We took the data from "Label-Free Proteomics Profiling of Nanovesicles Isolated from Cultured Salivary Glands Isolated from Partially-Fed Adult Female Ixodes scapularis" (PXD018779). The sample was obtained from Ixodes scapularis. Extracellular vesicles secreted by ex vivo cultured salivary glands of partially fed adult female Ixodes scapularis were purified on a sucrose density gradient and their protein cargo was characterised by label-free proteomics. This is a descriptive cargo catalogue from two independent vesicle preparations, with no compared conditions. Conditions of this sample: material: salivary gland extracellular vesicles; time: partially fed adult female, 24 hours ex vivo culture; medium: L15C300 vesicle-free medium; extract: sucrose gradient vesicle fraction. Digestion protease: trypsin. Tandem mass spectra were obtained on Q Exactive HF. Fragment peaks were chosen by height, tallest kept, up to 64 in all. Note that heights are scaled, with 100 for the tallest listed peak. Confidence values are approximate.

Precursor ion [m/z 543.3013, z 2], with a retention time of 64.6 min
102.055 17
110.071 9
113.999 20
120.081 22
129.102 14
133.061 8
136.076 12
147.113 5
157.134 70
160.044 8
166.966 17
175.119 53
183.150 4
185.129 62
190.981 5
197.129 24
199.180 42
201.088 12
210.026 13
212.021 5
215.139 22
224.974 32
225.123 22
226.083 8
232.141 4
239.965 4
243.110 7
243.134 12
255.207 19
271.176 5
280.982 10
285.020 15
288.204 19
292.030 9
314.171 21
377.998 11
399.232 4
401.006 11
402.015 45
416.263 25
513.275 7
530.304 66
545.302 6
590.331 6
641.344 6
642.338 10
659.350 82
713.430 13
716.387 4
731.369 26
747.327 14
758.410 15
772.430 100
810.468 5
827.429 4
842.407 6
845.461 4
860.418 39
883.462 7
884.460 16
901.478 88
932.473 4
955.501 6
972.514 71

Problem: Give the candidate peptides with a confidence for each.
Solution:
#1 LAELENQLR (confidence 0.99)

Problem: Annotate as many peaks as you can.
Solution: imm(E) (102.055), a2 (157.134), y1 (175.119), b2 (185.129), internal AE (201.088), internal EL-28 (215.139), internal EL-18 (225.123), internal NQ (243.110), internal EL (243.134), y2-17 (271.176), y2 (288.204), b3 (314.171), y3-17 (399.232), y3 (416.263), y4-17 (513.275), y4 (530.304), y5-18 (641.344), y5 (659.350), y6 (772.430), y7-18 (883.462), y7-17 (884.460), y7 (901.478), y8 (972.514)